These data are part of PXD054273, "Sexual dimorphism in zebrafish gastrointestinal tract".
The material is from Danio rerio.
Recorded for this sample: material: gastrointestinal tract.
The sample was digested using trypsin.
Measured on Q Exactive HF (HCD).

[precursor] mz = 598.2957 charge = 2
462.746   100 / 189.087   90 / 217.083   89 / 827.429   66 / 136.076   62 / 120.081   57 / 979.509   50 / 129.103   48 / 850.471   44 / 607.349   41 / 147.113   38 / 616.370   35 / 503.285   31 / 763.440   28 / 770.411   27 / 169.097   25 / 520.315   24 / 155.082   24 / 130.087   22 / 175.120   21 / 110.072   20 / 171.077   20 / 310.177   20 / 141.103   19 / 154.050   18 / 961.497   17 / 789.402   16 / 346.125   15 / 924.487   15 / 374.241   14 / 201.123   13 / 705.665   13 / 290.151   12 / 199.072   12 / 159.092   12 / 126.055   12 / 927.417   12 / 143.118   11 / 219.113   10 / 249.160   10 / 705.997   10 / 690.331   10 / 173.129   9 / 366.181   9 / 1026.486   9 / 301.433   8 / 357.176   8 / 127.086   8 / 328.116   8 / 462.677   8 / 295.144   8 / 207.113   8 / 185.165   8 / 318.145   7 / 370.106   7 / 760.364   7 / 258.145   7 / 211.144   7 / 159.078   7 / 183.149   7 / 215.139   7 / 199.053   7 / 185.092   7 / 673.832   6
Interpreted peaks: {"y(1)": 147.113, "y(3)": 374.241, "y(4)": 503.285, "y(5)": 616.370, "y(6)": 763.440, "y(7)": 850.471, "y(8)": 979.509, "b(2)": 217.083, "b(3)": 346.125, "y(1)-H2O": 129.103, "y(1)-NH3": 130.087, "y(8)-H2O": 961.497, "b(2)-H2O": 199.072, "b(3)-H2O": 328.116, "a(2)": 189.087, "int. IEN": 357.176, "immonium F": 120.081}
ID: SEESFIENLK
Conf.: very high
Calculated monoisotopic mass: 1194.5768 Da; Precursor error: +0.0 ppm; Share of listed intensity explained: 43%; Bond coverage: 7 of 9; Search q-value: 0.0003; Source protein: Unconventional myosin-Ib (myo1b, A0A8M1RIU5); Termini: one end was not made by the enzyme